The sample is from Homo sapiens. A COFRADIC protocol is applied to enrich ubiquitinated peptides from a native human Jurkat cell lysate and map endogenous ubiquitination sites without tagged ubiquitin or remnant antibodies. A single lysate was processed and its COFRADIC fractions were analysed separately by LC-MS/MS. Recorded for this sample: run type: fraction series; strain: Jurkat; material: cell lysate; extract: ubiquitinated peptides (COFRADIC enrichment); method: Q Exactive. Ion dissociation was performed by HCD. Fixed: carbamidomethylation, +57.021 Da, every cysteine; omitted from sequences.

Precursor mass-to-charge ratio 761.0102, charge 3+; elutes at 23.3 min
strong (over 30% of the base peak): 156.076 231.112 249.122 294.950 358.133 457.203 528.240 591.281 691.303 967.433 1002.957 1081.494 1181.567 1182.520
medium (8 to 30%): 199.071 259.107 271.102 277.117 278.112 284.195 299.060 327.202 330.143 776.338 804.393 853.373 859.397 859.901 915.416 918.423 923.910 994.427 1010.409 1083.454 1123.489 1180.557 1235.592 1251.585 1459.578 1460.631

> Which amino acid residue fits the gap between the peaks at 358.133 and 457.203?
Difference 99.070, in line with valine (V) (residue mass 99.068).

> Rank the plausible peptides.
EFASENTNHAVYNLYAVSN[Deamidated]H [very high, 99%]

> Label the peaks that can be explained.
156.08 -> y1; 249.12 -> a2; 259.11 -> b2-H2O; 271.10 -> y2; 277.12 -> b2; 278.11 -> internal YN; 330.14 -> b3-H2O; 358.13 -> y3; 457.20 -> y4; 528.24 -> y5; 691.30 -> y6; 804.39 -> y7; 859.40 -> y15^2; 859.90 -> y15^2+i; 918.42 -> y8; 923.91 -> y16^2; 967.43 -> y17^2; 994.43 -> y18-NH3^2; 1002.96 -> y18^2; 1081.49 -> y9; 1083.45 -> b10-H2O; 1180.56 -> y10; 1182.52 -> b11-H2O; 1251.59 -> y11